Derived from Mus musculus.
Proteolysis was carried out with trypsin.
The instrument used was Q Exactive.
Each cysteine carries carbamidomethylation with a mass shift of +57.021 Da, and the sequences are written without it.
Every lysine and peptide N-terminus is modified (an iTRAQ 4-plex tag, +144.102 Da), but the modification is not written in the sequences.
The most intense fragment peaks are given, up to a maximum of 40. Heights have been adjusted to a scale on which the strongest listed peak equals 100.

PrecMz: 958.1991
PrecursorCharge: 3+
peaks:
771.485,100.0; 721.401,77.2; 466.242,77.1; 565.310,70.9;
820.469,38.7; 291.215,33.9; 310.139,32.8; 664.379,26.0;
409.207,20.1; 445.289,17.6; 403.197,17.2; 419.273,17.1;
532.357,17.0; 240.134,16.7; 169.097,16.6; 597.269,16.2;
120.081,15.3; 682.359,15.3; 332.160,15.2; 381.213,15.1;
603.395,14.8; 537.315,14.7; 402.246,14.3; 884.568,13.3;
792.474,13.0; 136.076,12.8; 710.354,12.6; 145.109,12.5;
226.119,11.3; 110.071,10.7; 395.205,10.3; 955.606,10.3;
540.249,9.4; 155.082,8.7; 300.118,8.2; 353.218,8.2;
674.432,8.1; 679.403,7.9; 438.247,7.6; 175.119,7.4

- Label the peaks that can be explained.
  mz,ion
291.22,y1 +K
419.27,y2 +Q
532.36,y3 +L
603.40,y4 +A
674.43,y5 +A
771.49,y6 +P
884.57,y7 +I
955.61,y8 +A
395.21,b2 +SY
466.24,b3 +A
565.31,b4 +V
664.38,b5 +V
721.40,b6 +G
820.47,b7 +V
402.25,y2-NH3
438.25,a3
537.32,a4
792.47,a7
155.08,internal-GP
169.10,internal-PA
226.12,internal-GPA
240.13,internal-PAA
310.14,internal-PPD
332.16,internal-PAY
353.22,internal-VGVP
403.20,internal-PAYA
409.21,internal-VPPD
540.25,internal-PPDVM
597.27,internal-PPDVMG
136.08,Imm-Y
145.11,whole tag

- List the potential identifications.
  SYAVVGVPPDVMGIGPAYAIPAALQK (0.99)

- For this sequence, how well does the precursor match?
  Calculated m/z: 958.2010; error: -2.0 ppm.